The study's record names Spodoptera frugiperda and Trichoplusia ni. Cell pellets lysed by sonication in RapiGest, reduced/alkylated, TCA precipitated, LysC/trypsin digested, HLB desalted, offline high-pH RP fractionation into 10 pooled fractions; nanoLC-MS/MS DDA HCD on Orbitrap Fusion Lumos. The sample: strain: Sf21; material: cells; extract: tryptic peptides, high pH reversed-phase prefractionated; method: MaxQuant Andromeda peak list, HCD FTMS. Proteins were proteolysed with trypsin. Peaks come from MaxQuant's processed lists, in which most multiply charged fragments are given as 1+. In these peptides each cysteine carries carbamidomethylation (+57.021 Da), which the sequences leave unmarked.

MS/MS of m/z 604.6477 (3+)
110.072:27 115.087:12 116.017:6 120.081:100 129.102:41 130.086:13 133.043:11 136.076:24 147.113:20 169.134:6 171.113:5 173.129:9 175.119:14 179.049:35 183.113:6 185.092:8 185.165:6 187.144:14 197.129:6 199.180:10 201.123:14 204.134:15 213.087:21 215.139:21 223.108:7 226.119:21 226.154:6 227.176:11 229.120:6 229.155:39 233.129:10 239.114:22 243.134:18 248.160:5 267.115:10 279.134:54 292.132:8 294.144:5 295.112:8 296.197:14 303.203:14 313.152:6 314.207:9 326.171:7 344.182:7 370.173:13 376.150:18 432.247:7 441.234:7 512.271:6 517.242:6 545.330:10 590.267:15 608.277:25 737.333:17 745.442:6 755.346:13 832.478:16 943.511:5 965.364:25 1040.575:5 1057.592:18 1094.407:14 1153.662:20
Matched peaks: y1 (147.113), y2 (204.134), y3 (303.203), y4 (432.247), y5 (545.330), y7 (745.442), y8 (832.478), y10 (1057.592), b2 (239.114), b6 (608.277), b7 (755.346), y1-H2O (129.102), y1-NH3 (130.086), y9-NH3 (943.511), b6-H2O (590.267), b7-H2O (737.333), internal SIL-H2O (296.197), internal PQS (313.152), internal SIL (314.207), internal PSAN (370.173), internal PSANF (517.242), imm H (110.072), imm F (120.081)
Candidates, best first: {"HTPSANFPQSSILEVGK": "almost certain"}
Chemical formula: C80H126N22O26
Calculated mass: 1810.9214 Da
Precursor mass error: -0.1 ppm
Matched intensity: 44%
Cleavages seen: 10 of 16
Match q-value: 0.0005
Observed mass: 1810.921 Da
Residues the ladder does not order: H1-T2, P3-N6, P8-Q9, S11-I12